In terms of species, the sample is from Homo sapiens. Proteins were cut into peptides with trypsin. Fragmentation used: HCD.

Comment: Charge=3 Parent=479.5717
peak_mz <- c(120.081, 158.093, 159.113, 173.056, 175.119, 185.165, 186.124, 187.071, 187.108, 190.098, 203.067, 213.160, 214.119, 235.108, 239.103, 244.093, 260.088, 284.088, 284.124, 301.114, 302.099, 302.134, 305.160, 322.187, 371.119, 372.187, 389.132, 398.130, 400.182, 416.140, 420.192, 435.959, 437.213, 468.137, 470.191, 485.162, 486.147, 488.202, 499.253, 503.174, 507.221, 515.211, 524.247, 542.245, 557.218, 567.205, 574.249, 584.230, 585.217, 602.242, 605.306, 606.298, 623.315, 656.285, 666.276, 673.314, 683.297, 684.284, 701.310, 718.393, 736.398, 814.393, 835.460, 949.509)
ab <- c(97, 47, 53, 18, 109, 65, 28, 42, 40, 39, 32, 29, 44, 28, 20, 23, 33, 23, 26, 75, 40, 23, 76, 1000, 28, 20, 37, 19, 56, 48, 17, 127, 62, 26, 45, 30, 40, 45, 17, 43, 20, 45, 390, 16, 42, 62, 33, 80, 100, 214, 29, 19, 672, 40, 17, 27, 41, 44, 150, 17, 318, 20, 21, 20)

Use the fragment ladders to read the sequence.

The precursor at m/z 479.5717 with charge 3+ has a neutral mass of 1435.693 Da.

y ions read from the C-terminal end; the starting point is water plus a proton (19.018):
y1 175.119: +156.101 = R
y2 322.187: +147.068 = F
y3 437.213: +115.026 = D
y4 524.247: +87.034 = S
y5 623.315: +99.068 = V
y6 736.398: +113.083 = L/I
y7 835.460: +99.062 = V
y8 949.509: +114.049 = N
From the last y ion to the intact peptide (MH+): 487.19 = a gap that this step does not resolve

Reading the b ions from the N-terminus, with a proton (1.007) as the start:
b2 187.108: +186.101 = a gap that may be S + V (this step gives no order)
b3 302.134: +115.026 = D
b ion 488.202: +186.068 = a gap that may be W, or A + D, or E + G (this step gives no order)
b ion 602.242: +114.040 = N
b ion 701.310: +99.068 = V
b ion 814.393: +113.083 = L/I

From these steps alone: [186.101 Da]D[186.068 Da]NVLVSDFR. I and L are not distinguished.

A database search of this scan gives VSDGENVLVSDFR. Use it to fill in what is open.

186.101: VS, 186.100 by calculation
186.068: GE, 186.064 by calculation
Whole peptide: calculated 1435.694 Da, measured 1435.693.

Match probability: 99%
Peak identities: immonium F (120.08); y1-NH3 (158.09); a2 (159.11); internal-DG (173.06); y1 (175.12); internal-VL-CO (185.17); internal-NV-CO (186.12); internal-GE (187.07); b2 (187.11); internal-SD (203.07); internal-VL (213.16); internal-NV (214.12); internal-EN (244.09); internal-SDG (260.09); internal-DGE-H2O (284.09); b3-H2O (284.12); internal-GEN (301.11); internal-DGE (302.10); b3 (302.13); y2-NH3 (305.16); y2 (322.19); internal-SDGE (389.13); internal-GENV (400.18); internal-DGEN (416.14); y3-NH3 (420.19); y3 (437.21); b5-H2O (470.19); b5 (488.20); y4-NH3 (507.22); y4 (524.25); a6 (574.25); b6-H2O (584.23); b6-NH3 (585.22); b6 (602.24); y5-H2O (605.31); y5 (623.32); a7 (673.31); b7-H2O (683.30); b7-NH3 (684.28); b7 (701.31); y6-H2O (718.39); y6 (736.40); b8 (814.39); y7 (835.46); y8 (949.51)